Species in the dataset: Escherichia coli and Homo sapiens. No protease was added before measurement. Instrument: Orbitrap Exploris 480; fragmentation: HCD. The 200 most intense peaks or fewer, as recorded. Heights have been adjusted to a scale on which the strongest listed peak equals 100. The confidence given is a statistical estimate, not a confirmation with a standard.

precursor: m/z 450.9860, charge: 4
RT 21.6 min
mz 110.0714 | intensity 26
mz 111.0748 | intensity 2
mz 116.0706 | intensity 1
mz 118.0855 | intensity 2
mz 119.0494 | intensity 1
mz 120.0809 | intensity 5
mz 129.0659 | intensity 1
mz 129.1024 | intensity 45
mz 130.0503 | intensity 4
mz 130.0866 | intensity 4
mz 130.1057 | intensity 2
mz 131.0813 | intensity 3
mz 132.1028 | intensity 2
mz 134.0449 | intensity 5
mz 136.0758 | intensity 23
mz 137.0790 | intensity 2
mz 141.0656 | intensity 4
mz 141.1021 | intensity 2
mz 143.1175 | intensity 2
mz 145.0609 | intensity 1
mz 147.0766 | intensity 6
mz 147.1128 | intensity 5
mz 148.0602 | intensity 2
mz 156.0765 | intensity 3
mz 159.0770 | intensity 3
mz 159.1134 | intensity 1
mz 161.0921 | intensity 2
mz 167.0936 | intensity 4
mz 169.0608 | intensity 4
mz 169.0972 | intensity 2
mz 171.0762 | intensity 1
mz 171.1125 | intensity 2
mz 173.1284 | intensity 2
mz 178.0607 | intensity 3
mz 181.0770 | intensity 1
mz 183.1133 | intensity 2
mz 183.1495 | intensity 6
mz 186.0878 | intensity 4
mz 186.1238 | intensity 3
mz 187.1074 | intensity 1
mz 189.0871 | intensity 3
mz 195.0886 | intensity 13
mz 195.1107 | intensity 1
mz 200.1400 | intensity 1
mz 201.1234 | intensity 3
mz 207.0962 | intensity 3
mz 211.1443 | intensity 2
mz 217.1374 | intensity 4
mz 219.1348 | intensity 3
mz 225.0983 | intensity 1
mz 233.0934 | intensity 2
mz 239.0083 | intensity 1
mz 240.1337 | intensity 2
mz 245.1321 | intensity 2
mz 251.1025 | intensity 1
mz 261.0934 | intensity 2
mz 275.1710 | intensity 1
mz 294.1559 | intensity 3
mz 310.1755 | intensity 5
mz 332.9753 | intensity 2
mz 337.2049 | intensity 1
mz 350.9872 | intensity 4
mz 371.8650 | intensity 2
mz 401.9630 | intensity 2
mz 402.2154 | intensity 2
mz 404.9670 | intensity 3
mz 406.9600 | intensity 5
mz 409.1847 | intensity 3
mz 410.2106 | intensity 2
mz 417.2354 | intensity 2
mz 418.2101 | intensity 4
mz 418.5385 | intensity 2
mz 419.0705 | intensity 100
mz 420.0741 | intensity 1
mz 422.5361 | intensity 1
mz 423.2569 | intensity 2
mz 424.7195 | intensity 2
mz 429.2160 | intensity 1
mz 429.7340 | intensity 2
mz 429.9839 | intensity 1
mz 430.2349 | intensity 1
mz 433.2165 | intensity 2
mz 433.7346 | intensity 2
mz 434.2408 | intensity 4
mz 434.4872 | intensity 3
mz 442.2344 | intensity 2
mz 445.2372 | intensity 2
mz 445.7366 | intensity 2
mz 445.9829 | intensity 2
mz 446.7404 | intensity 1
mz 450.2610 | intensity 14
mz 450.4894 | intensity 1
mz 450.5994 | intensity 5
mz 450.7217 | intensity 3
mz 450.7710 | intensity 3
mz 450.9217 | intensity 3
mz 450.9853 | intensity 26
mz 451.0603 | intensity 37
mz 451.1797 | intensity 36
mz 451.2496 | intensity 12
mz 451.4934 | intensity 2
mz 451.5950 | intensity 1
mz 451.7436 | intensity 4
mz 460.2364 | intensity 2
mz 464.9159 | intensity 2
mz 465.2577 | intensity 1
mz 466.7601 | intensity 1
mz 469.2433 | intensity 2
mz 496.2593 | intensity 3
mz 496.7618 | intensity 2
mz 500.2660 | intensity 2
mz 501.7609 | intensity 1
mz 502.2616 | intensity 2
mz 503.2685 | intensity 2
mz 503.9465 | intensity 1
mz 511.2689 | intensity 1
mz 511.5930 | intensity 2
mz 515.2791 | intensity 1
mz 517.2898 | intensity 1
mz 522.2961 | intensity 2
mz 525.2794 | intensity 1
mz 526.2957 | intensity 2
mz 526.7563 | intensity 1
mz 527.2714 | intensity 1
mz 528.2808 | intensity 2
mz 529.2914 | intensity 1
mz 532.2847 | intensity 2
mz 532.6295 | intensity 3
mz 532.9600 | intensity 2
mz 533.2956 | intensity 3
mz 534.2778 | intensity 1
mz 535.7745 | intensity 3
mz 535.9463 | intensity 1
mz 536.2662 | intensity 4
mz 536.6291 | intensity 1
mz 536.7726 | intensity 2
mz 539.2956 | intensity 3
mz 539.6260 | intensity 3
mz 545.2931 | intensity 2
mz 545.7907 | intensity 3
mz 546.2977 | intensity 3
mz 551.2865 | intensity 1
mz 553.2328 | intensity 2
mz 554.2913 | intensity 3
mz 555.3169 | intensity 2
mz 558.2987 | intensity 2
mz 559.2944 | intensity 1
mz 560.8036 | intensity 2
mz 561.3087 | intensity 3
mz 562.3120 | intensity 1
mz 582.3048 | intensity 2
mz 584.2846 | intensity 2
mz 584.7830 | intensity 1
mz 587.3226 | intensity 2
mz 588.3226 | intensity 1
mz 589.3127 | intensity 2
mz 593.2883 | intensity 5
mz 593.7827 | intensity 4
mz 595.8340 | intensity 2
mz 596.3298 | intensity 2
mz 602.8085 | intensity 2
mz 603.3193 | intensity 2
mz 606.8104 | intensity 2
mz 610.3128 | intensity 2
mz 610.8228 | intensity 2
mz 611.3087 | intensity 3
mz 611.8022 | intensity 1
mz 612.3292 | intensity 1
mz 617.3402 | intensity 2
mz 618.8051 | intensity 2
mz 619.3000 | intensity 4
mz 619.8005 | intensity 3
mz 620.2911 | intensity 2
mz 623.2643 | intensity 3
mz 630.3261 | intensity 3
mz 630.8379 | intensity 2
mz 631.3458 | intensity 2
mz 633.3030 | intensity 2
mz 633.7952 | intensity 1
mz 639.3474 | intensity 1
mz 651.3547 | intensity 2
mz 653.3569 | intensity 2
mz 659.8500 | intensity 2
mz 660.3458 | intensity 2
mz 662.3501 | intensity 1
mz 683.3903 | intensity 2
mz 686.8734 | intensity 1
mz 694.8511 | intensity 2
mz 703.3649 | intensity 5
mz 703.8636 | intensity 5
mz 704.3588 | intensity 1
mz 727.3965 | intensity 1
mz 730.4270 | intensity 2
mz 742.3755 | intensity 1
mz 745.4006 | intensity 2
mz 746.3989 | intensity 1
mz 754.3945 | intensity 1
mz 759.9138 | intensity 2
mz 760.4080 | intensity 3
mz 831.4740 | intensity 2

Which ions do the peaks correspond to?
110.0714  H immonium
111.0748  H immonium 13C
129.1024  y1-H2O
130.0866  y1-NH3
130.1057  y1-H2O 13C
136.0758  Y immonium
137.0790  Y immonium 13C
147.0766  y2-NH3 2+
147.1128  y1
167.0936  a2
195.0886  b2
294.1559  b3
310.1755  y2
337.2049  y5 2+
409.1847  b4
422.5361  b13 3+
423.2569  y3
450.9853  parent 4+
460.2364  b14 3+
464.9159  y13 3+
466.7601  y8 2+
503.2685  y14 3+
517.2898  y9 2+
536.2662  b11 2+
536.7726  b11 2+ 13C
553.2328  b6
560.8036  y10 2+
633.3030  b13 2+
653.3569  y12 2+
730.4270  y6
745.4006  y14-H2O 2+
754.3945  y14 2+
831.4740  y7

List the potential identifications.
* GHVDSGKSTTTGHLIYK (0.99)

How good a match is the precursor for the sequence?
The theoretical m/z is 450.9864, which gives an error of -1.0 ppm.

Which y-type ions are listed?
y1, y2, y3, y5, y6, y7, y8, y9, y10, y12, y13 and y14.

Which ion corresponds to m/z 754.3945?
The peak at m/z 754.3945 is y14 2+: the last 14 residues (DSGKSTTTGHLIYK), charge 2+.